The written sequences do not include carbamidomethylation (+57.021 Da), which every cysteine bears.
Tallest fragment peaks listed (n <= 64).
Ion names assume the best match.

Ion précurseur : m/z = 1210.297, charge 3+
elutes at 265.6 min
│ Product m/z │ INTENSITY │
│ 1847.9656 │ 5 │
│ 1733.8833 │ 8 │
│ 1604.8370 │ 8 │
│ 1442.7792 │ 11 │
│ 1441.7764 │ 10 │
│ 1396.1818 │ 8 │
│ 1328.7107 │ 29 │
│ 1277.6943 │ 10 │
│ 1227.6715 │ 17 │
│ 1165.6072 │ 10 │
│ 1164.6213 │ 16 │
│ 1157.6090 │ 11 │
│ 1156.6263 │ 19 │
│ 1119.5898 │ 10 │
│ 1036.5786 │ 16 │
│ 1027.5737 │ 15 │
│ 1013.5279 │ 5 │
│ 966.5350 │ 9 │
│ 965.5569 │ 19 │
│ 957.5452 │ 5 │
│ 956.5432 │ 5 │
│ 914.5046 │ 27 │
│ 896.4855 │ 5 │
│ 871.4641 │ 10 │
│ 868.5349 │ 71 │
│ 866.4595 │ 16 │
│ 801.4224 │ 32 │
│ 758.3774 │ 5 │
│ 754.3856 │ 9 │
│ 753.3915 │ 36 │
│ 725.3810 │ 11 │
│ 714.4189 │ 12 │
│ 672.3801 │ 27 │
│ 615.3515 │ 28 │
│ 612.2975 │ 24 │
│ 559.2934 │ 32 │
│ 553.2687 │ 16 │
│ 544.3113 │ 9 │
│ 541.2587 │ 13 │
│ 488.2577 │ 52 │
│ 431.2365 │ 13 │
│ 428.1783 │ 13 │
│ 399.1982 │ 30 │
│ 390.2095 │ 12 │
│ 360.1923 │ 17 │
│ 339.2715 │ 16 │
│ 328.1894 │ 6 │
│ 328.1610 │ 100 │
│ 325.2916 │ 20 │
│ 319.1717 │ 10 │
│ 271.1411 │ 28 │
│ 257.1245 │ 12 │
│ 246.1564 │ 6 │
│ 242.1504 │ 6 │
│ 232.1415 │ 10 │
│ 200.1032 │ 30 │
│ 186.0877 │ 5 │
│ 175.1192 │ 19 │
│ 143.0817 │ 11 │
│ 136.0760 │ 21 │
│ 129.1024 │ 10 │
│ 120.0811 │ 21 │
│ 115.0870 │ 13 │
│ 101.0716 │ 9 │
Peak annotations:
- 136.08: imm(Y)
- 175.12: y1
- 186.09: internal GAG
- 200.10: internal AGA
- 242.15: internal AAV
- 246.16: y2
- 257.12: internal NAA
- 360.19: internal PVY
- 431.24: y4
- 488.26: y5
- 544.31: internal PVYLA
- 559.29: y6
- 615.35: internal PVYLAA
- 672.38: y7
- 801.42: y8
- 896.49: y9-H2O
- 914.50: y9
- 1027.57: y10
- 1156.63: y11
- 1227.67: y12
- 1328.71: y13
- 1441.78: y14
- 1442.78: y14 iso1
- 1604.84: y15
- 1733.88: y16
Peptide candidates: {"GHYAERVGAGAPVYLAAVLEYLTAEILELAGNAAR": 0.90}
Mods: none
Chemical formula: C164H258N44O49
Explained intensity: 41%
Cleavages seen: 15 of 34
From protein: Histone H2AX (H2AX, P16104)
Organism: Homo sapiens

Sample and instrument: The sample material stems from Homo sapiens. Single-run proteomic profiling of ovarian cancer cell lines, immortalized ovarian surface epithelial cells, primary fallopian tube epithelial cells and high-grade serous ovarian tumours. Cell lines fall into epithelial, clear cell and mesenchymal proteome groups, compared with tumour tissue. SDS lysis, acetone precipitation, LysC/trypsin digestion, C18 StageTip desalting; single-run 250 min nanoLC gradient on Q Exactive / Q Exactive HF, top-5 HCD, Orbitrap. Sample details: material: cell line; strain: SNU119. Enzyme: trypsin. Which fragmentation method? HCD.